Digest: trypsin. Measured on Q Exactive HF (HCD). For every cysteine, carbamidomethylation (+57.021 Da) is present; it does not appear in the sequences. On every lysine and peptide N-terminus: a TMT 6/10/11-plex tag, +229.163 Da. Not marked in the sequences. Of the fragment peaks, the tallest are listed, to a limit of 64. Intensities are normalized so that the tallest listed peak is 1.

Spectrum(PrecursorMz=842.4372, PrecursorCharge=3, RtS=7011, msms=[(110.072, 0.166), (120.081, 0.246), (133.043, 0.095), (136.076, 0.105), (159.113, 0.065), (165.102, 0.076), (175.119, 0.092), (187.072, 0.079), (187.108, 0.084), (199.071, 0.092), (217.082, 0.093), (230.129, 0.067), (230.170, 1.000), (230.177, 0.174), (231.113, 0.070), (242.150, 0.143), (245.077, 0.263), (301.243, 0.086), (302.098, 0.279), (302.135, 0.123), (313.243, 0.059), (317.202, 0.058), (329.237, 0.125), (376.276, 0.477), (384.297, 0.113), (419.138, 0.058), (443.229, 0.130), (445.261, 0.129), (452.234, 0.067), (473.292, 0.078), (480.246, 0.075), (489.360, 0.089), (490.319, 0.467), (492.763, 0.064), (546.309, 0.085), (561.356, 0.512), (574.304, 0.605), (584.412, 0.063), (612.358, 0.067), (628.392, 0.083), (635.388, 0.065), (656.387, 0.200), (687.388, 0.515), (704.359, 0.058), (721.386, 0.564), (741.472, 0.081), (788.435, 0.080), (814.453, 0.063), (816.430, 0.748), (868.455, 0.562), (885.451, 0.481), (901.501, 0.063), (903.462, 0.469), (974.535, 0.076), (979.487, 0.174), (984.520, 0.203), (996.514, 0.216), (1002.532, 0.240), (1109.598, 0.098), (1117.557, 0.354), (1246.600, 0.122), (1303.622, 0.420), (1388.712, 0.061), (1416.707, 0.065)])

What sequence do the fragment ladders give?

Taking the precursor at m/z 842.4372 with its charge of 3+, we get a neutral mass of 2524.290 Da.

From the C-terminus, the y series, with water plus one proton (19.018) as its origin:
y1 376.276: +357.258 = K(+229.16)
y2 490.319: +114.043 = N
y3 561.356: +71.037 = A
y4 721.386: +160.030 = C(+57.02)
y5 868.455: +147.069 = F
y6 996.514: +128.059 = Q
y7 1109.598: +113.084 = L/I
From the final y ion to the full peptide (MH+): 1415.70 = an unread stretch

b series, read from the N-terminus, starting from a proton (1.007):
b1 317.202: +316.195 = S with the terminal +229.16
b2 445.261: +128.059 = Q
b3 574.304: +129.043 = E
b4 687.388: +113.084 = L/I
b5 816.430: +129.042 = E
b6 903.462: +87.032 = S
b7 1002.532: +99.070 = V
b8 1117.557: +115.025 = D
b9 1246.600: +129.043 = E
b10 1303.622: +57.022 = G
b11 1416.707: +113.085 = L/I

The peptide in the match is SQELESVDEGLLQFCANK, at 2524.288 Da by calculation. The mass differences alone cannot distinguish L from I.

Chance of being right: 99%
Marked peaks: immonium F = 120.081, immonium C(cam) = 133.043, SV-CO internal = 159.113, EG internal = 187.072, SV internal = 187.108, ES-H2O internal = 199.071, ES internal = 217.082, tag ion = 230.170, LQ internal = 242.150, DE internal = 245.077, DEG internal = 302.098, SVD internal = 302.135, b1 = 317.202, y1 = 376.276, b2 = 445.261, y2-NH3 = 473.292, y2 = 490.319, a3 = 546.309, y3 = 561.356, b3 = 574.304, b4 = 687.388, y4-NH3 = 704.359, y4 = 721.386, a5 = 788.435, b5 = 816.430, y5 = 868.455, b6-H2O = 885.451, b6 = 903.462, a7 = 974.535, y6-NH3 = 979.487, b7-H2O = 984.520, y6 = 996.514, b7 = 1002.532, y7 = 1109.598, b8 = 1117.557, b9 = 1246.600, b10 = 1303.622, a11 = 1388.712, b11 = 1416.707